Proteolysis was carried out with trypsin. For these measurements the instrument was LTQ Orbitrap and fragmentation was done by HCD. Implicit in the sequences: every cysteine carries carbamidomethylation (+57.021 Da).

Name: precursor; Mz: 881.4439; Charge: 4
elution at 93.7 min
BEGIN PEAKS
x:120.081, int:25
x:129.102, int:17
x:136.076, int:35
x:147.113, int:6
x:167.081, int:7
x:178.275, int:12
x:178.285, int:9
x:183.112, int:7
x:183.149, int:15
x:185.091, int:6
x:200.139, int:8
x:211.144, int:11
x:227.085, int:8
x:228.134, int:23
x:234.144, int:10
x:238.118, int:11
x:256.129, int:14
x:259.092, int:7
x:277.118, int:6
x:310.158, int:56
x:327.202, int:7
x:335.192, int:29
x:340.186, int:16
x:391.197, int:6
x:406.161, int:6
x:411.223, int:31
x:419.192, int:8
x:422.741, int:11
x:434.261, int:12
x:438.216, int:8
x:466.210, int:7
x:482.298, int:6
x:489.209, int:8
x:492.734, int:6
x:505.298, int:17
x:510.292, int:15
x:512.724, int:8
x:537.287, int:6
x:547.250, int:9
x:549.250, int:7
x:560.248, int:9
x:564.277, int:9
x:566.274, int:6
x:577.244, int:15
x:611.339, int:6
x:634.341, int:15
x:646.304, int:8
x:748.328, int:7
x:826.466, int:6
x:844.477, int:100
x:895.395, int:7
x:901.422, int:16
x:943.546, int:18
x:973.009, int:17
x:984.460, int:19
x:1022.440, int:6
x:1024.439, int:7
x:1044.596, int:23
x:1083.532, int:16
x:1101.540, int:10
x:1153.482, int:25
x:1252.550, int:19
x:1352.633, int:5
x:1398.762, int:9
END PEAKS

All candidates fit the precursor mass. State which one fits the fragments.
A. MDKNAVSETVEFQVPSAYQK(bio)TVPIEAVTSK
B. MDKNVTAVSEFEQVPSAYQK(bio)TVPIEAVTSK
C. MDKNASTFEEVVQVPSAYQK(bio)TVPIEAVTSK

Best fit: C
Matched b and y ions: 14 for A, 13 for B and 21 for C.

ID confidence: 90%
Marked peaks:
- imm. F, 120.081
- y(1)-H2O, 129.102
- imm. Y, 136.076
- y(1), 147.113
- PS-H2O internal, 167.081
- PI-CO internal, 183.149
- PS internal, 185.091
- VQ-CO internal, 200.139
- PI internal, 211.144
- VQ internal, 228.134
- y(2), 234.144
- PSA-H2O internal, 238.118
- PSA internal, 256.129
- EE internal, 259.092
- FE internal, 277.118
- VVQ internal, 327.202
- y(3), 335.192
- PIE internal, 340.186
- FEE internal, 406.161
- PIEA internal, 411.223
- PSAY internal, 419.192
- y(8)^2, 422.741
- y(4), 434.261
- b(4), 489.209
- y(5), 505.298
- PIEAV internal, 510.292
- b(9)^2, 512.724
- PSAYQ internal, 547.250
- b(5), 560.248
- b(10)^2, 577.244
- PIEAVT internal, 611.339
- y(6), 634.341
- YQK(bio) internal, 646.304
- b(7), 748.328
- y(8)-H2O, 826.466
- y(8), 844.477
- b(8), 895.395
- PSAYQK(bio) internal, 901.422
- y(9), 943.546
- y(16)^2, 973.009
- b(9), 1024.439
- y(10), 1044.596
- b(10), 1153.482
- b(11), 1252.550
- y(11), 1398.762